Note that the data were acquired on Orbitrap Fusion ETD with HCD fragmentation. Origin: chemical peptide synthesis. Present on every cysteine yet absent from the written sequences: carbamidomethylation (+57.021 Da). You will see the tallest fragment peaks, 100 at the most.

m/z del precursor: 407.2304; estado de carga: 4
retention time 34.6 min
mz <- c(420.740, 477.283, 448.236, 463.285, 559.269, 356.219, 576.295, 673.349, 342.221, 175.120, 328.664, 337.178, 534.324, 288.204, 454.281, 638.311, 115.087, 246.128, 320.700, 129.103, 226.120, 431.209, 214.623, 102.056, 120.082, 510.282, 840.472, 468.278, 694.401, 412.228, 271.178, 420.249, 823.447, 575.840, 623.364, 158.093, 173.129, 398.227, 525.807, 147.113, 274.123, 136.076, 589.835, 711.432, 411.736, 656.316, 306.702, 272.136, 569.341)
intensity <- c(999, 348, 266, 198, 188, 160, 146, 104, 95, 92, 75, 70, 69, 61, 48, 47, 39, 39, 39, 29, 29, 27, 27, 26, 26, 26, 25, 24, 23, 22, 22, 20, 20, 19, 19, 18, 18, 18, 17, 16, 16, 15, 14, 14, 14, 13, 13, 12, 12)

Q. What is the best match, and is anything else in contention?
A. RDRVLAELPQCLR (prob. 0.99)

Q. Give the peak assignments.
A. {"175.12": "y(1)", "288.20": "y(2)", "448.24": "y(3)", "576.30": "y(4)", "673.35": "y(5)", "337.18": "y(5)^2", "272.14": "b(2)", "214.62": "b(3)^2", "320.70": "b(5)^2", "711.43": "b(6)", "356.22": "b(6)^2", "840.47": "b(7)", "420.74": "b(7)^2", "477.28": "b(8)^2", "525.81": "b(9)^2", "589.84": "b(10)^2", "158.09": "y(1)-17", "271.18": "y(2)-17", "431.21": "y(3)-17", "559.27": "y(4)-17", "656.32": "y(5)-17", "328.66": "y(5)-17^2", "510.28": "b(4)-17", "623.36": "b(5)-17", "694.40": "b(6)-17", "823.45": "b(7)-17", "411.74": "b(7)-18^2", "412.23": "b(7)-17^2", "468.28": "b(8)-18^2", "226.12": "PQ internal", "246.13": "CL-28 internal", "274.12": "CL internal", "102.06": "immonium E"}

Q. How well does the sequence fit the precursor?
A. Computed m/z 407.2281, giving +5.7 ppm error.

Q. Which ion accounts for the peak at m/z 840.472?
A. Identity of m/z 840.472: b(7) - the first 7 residues (RDRVLAE), charge 1+.